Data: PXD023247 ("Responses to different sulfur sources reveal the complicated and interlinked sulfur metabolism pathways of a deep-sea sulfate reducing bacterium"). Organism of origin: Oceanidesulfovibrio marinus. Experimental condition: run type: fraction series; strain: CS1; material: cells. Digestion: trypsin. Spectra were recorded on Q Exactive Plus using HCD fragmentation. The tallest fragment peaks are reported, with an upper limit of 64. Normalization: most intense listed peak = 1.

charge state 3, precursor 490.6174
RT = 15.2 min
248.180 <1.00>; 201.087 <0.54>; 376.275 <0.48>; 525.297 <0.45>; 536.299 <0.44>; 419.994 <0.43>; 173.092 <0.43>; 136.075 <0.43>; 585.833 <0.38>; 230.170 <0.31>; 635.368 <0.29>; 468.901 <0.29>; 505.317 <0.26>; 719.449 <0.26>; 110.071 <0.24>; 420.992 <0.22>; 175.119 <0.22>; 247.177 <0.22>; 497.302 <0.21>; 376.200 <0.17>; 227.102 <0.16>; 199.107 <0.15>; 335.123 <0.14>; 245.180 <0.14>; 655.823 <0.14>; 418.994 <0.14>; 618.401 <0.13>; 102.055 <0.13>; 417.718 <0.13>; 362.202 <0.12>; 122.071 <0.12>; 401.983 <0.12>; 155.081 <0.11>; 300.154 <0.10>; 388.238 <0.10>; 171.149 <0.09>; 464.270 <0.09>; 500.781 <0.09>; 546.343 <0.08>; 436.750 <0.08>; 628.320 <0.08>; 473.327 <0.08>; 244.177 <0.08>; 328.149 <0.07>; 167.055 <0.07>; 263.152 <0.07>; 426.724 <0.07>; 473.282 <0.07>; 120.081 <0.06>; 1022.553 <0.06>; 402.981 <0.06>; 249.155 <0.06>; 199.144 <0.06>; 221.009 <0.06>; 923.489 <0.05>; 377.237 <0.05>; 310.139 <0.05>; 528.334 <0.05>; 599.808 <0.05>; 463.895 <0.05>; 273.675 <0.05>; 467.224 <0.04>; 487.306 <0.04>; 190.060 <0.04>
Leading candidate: (+229.16)-TGHPETLEK(+229.16) (almost certain)
Modifications: a TMT 6/10/11-plex tag on the N-terminus and a TMT 6/10/11-plex tag on K9 | Chemical formula: C59[13C]8H110N14[15N]2O20 | Calculated mass: 1468.8291 Da | From protein: Myoglobin (MB, P68082) | Neutral mass: 1468.830 Da | Order not shown by the fragments: T1-G2, P4-E5
Matched peaks: 376.275 y1, 525.297 b3, 230.170 cleaved tag, 505.317 y2, 719.449 y4, 110.071 Imm-H, 497.302 a3, 376.200 b5^2, 618.401 y3, 102.055 Imm-E, 417.718 b6-H2O^2, 388.238 b2, 464.270 y6-H2O^2, 328.149 internal PET, 263.152 b3^2, 426.724 b6^2, 310.139 internal PET-H2O, 487.306 y2-H2O